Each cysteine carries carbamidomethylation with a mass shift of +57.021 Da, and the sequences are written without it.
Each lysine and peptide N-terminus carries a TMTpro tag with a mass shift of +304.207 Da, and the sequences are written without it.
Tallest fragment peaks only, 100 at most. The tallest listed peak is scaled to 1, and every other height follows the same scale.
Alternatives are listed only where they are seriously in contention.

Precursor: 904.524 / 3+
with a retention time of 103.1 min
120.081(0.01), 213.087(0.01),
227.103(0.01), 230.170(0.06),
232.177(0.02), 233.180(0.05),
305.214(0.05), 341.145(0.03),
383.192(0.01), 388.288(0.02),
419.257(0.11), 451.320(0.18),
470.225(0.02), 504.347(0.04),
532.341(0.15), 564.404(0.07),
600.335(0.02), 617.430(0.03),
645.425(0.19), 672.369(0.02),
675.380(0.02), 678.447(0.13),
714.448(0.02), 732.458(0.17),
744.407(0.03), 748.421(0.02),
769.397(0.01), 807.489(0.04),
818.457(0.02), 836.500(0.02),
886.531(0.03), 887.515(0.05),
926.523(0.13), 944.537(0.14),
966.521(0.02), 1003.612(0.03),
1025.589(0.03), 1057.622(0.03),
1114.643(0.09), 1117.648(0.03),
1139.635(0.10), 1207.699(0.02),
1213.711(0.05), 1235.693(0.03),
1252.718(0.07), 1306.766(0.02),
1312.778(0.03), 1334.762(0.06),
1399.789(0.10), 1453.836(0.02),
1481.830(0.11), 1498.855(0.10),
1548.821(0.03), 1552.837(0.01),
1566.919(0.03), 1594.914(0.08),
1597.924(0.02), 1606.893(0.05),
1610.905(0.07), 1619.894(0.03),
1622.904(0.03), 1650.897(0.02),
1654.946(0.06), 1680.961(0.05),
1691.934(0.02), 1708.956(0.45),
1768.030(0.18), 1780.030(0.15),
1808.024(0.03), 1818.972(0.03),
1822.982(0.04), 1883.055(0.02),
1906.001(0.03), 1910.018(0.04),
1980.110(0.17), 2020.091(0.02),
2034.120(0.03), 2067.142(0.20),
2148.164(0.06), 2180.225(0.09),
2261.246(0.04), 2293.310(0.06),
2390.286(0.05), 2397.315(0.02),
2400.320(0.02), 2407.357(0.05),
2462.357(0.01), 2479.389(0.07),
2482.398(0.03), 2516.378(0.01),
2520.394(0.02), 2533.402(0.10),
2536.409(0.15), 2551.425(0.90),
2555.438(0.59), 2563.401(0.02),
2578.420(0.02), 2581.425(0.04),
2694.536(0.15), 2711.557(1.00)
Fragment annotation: nothing assigned
Leading candidate: unassigned

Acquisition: The sample derives from Rattus norvegicus. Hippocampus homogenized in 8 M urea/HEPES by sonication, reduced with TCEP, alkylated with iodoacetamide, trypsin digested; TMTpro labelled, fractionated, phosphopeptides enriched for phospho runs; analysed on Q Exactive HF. The proteins were cleaved with trypsin. Which instrument? Q Exactive HF.